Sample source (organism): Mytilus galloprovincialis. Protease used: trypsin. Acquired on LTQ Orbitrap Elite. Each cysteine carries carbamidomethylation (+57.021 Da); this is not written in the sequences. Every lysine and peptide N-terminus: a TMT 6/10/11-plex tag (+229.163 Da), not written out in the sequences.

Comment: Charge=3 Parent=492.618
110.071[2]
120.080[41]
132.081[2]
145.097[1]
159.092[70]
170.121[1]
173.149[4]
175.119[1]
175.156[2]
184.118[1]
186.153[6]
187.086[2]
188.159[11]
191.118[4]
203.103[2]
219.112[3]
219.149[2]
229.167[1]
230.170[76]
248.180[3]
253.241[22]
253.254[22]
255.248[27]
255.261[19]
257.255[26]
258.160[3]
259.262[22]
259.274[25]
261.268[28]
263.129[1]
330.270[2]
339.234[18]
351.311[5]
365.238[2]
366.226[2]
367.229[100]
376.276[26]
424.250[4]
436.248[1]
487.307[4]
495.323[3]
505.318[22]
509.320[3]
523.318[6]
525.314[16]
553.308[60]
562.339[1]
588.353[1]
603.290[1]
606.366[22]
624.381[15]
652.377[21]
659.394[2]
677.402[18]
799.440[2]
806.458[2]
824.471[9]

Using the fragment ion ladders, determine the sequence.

The uncharged mass of the precursor at m/z 492.618 (3+) is 1474.832 Da.

With water plus a proton (19.018) as the starting point, the y ladder from the C-terminus reads:
y1 376.276: +357.258 = K(+229.16)
y2 505.318: +129.042 = E
y3 606.366: +101.048 = T
y4 677.402: +71.036 = A
y5 824.471: +147.069 = F
What is left from the last y ion to MH+: 651.37 = an unread stretch

The b ions, taken from the N-terminus, build up from a proton (1.007):
b1 367.229: +366.222 = H with the terminal +229.16
b2 553.308: +186.079 = W
b3 652.377: +99.069 = V
b4 799.440: +147.063 = F

Record: peptide HWVFATEK, matched; mass 1474.834 Da, calculated.

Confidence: 99%
Peak identities: 367.229 is b(1), 230.170 is whole tag, 159.092 is imm W, 553.308 is b(2), 120.080 is imm F, 376.276 is y(1), 606.366 is y(3), 505.318 is y(2), 652.377 is b(3), 677.402 is y(4), 339.234 is a(1), 525.314 is a(2), 624.381 is a(3), 824.471 is y(5), 487.307 is y(2)-18, 191.118 is int(FA-28), 219.112 is int(FA), 659.394 is y(4)-18, 110.071 is imm H, 806.458 is y(5)-18, 799.440 is b(4), 184.118 is b(1)^2+, 588.353 is y(3)-18